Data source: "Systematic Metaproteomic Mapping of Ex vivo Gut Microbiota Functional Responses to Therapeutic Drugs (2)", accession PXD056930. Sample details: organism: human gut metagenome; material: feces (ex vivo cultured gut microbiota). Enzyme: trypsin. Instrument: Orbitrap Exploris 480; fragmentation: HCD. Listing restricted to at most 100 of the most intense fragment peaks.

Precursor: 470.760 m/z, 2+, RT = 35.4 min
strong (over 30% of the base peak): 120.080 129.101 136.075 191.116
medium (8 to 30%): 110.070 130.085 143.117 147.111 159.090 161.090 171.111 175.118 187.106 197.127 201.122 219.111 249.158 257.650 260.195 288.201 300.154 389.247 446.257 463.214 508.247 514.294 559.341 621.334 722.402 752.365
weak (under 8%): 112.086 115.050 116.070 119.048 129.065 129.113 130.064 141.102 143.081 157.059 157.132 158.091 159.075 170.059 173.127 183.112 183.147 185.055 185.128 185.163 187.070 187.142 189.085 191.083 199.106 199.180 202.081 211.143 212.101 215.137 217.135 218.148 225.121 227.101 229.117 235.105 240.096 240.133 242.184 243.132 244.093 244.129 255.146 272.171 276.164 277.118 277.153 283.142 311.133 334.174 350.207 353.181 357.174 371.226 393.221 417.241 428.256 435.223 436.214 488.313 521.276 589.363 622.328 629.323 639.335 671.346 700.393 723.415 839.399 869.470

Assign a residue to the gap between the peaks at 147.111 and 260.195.
The gap is 113.084, which matches leucine or isoleucine (L/I), residue mass 113.084.

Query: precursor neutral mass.
By the relation M = (m/z − 1.00728) × 2, M is 939.505 Da.

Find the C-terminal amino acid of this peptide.
The residue is lysine (K).

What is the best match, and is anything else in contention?
1. AFYLGEIK (0.99)

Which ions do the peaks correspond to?
imm F at 120.080, imm Y at 136.075, a2 at 191.116, y1-H2O at 129.101, y1 at 147.111, y4 at 446.257, y6 at 722.402, y2 at 260.195, internal LGE at 300.154, y5 at 559.341, y1-NH3 at 130.085, b2 at 219.111, internal YLGE at 463.214, internal YLG at 334.174, y3-H2O at 371.226, y7 at 869.470, y2-H2O at 242.184

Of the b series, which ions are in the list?
b2.

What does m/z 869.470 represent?
Peak m/z 869.470 -> y7: the last 7 residues (FYLGEIK), charge 1+.

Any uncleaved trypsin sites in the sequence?
It has none.